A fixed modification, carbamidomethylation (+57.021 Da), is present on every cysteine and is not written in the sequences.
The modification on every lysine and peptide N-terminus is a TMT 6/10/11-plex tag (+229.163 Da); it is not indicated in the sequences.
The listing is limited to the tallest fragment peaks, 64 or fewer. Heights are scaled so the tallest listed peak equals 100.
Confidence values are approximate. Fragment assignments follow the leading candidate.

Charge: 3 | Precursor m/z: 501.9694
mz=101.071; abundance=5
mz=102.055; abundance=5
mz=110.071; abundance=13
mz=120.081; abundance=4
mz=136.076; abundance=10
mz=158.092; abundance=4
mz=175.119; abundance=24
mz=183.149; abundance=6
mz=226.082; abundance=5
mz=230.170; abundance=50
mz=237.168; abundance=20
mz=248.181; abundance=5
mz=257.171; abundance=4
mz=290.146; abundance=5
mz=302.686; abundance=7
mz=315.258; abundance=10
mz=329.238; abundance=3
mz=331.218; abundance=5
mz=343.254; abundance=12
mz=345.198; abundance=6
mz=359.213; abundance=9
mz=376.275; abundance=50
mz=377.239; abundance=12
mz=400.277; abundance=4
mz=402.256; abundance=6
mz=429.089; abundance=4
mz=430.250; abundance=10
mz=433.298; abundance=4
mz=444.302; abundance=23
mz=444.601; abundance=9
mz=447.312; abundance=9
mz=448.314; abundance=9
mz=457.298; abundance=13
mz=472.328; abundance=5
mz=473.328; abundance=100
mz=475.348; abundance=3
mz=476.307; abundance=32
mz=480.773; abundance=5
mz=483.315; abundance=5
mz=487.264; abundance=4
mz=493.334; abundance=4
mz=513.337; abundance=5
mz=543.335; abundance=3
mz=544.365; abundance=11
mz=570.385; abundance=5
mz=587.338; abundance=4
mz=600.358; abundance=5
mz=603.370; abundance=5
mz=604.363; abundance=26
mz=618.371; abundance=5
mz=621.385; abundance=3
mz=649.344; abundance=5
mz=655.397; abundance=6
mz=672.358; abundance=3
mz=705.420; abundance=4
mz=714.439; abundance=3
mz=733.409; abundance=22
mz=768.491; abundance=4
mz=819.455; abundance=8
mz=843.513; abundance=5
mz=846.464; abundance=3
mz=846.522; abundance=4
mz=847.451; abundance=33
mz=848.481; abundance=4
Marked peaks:
ion	m/z
y1	376.28
y2	473.33
y2++	237.17
y3	544.37
b1	377.24
b2	476.31
b3	604.36
b4	733.41
b5	847.45
b3-NH3	587.34
a2	448.31
a5	819.46
Q immonium	101.07
E immonium	102.06
F immonium	120.08
tag ion	230.17
Ranked matches:
1) FVQENLAPK (very strong)
Formula: C64[13C]8H116N14[15N]2O18
Backbone bonds with an ion: 8 of 8
From protein: Isovaleryl-CoA dehydrogenase, mitochondrial (Ivd, P12007)
Organism: Rattus norvegicus
Observed mass: 1502.886 Da

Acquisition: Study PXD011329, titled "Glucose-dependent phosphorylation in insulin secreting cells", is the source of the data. Derived from Rattus norvegicus. The sample: strain: INS-1E; material: cell lysate; medium: Krebs-Ringer bicarbonate HEPES buffer; multiplexed conditions: high glucose 16.7 mM and low glucose 2.5 mM at 5, 30 and 60 min. Protease used: trypsin. Run on LTQ Orbitrap Elite.